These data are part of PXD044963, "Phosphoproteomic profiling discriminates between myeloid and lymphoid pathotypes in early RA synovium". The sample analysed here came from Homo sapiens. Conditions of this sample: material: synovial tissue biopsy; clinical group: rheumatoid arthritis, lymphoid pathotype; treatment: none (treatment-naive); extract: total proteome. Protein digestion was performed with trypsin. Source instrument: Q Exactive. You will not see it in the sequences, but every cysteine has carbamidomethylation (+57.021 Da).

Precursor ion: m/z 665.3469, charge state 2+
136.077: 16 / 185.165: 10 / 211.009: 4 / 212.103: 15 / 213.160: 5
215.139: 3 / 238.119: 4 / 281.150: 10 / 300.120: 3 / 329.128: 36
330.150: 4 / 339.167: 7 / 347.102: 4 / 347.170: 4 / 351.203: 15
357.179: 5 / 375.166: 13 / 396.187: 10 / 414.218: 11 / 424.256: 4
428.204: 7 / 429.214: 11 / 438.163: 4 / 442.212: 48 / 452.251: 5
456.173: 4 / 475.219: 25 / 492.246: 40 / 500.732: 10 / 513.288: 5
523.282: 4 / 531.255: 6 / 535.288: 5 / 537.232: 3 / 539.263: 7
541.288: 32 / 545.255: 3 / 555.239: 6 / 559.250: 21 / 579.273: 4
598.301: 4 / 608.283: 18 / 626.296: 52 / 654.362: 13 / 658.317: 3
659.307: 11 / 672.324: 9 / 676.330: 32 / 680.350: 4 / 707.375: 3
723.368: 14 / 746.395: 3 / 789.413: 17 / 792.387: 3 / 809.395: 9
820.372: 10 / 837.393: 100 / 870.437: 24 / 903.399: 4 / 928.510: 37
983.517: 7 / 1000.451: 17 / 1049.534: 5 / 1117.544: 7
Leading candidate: VIPACLPSPNYV, 99%
Mods: only the fixed ones
Formula: C61H96N14O17S
Theoretical neutral mass: 1328.6799 Da
Mass error: -0.5 ppm
Bonds covered: 6 of 11
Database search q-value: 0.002
From protein: Plasminogen (PLG, P00747)
Residues: 681-692
Taxon: Homo sapiens
Neutral mass: 1328.679 Da
Termini: one end was not made by the enzyme
Peaks accounted for:
| m/z | ion |
|---|---|
| 136.077 | immonium Y |
| 185.165 | a2+ |
| 213.160 | b2+ |
| 281.150 | y2+ |
| 329.128 | PAC internal |
| 375.166 | PNY internal |
| 396.187 | PSPN internal |
| 442.212 | IPAC internal |
| 475.219 | y4-NH3+ |
| 492.246 | y4+ |
| 513.288 | a5+ |
| 539.263 | PACLP internal |
| 541.288 | b5+ |
| 559.250 | PSPNY internal |
| 579.273 | y5+ |
| 626.296 | PACLPS internal |
| 654.362 | b6+ |
| 658.317 | y6-H2O+ |
| 659.307 | y6-NH3+ |
| 676.330 | y6+ |
| 789.413 | y7+ |
| 1049.534 | b10+ |
| 1117.544 | y10+ |